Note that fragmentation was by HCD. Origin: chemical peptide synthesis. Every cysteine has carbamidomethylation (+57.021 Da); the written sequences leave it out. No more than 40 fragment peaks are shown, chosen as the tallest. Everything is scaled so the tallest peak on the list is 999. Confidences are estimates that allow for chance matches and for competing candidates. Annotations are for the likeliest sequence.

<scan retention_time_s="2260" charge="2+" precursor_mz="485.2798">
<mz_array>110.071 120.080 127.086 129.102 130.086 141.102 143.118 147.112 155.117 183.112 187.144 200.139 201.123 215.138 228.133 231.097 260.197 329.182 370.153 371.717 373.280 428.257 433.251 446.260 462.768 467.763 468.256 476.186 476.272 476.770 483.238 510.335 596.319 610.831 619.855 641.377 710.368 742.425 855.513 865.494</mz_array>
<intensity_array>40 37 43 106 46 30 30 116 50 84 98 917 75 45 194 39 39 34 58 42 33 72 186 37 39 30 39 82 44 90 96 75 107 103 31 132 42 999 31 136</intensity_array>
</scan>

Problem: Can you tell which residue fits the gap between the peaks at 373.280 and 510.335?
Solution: Spacing 137.055 -> histidine (H), residue mass 137.059.

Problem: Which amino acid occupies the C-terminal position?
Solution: Lysine (K).

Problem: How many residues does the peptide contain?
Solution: Peptide length = 8 residues.

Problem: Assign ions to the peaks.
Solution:
imm H 110.071
y1-H2O 129.102
y1-NH3 130.086
y1 147.112
internal-IT-CO 187.144
a2 200.139
internal-IT 215.138
b2 228.133
y2 260.197
b3 329.182
internal-TMH 370.153
y6++ 371.717
y3 373.280
y7++ 428.257
prec-H2O++ 476.272
prec-NH3++ 476.770
internal-ITMH 483.238
y4 510.335
y5 641.377
b6 710.368
y6 742.425
y7 855.513

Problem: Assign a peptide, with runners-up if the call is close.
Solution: NITMHLLK
Certainty: 0.99

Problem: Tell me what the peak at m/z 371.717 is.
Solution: The peak at m/z 371.717 is assigned to y6++, which represents the last 6 residues (TMHLLK), charge 2+.

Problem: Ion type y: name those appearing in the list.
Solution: y1, y2, y3, y4, y5, y6 and y7.

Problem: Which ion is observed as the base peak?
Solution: m/z 742.425 is due to y6, that is, the last 6 residues (TMHLLK), charge 1+.

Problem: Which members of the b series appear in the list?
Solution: b2, b3 and b6.